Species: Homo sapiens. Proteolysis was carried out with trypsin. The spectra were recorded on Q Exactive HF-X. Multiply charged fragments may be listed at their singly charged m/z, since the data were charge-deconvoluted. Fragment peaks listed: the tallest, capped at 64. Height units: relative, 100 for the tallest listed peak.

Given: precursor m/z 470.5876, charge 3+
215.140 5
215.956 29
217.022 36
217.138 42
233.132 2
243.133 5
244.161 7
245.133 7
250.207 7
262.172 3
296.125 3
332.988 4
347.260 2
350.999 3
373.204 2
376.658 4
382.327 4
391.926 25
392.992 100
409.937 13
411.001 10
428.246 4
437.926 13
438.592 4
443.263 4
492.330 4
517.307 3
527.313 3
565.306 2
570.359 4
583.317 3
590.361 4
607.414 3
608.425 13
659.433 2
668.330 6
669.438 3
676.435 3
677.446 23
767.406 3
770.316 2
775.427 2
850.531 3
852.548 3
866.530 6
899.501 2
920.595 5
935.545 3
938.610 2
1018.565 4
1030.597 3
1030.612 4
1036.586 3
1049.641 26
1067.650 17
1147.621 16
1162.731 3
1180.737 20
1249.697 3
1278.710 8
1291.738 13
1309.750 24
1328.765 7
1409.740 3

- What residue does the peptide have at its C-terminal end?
  K, lysine.

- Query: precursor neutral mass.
  With 1.00728 as the proton mass, (m/z − 1.00728) × 3 = 1408.741 Da.

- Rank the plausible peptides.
    MLEEK[+4.0251]S[+79.9663]PEK[+4.0251]VK[+4.0251] [very strong]

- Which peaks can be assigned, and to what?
  250.207 → y2
382.327 → y3
608.425 → y5
775.427 → y6
1036.586 → y8
583.317 → y9^2+
1278.710 → y10
245.133 → b2
677.446 → y6-H3PO4
938.610 → y8-H3PO4
1067.650 → y9-H3PO4
1147.621 → y9-H2O
1180.737 → y10-H3PO4
217.138 → a2
437.926 → precursor-H3PO4^3+
1409.740 → precursor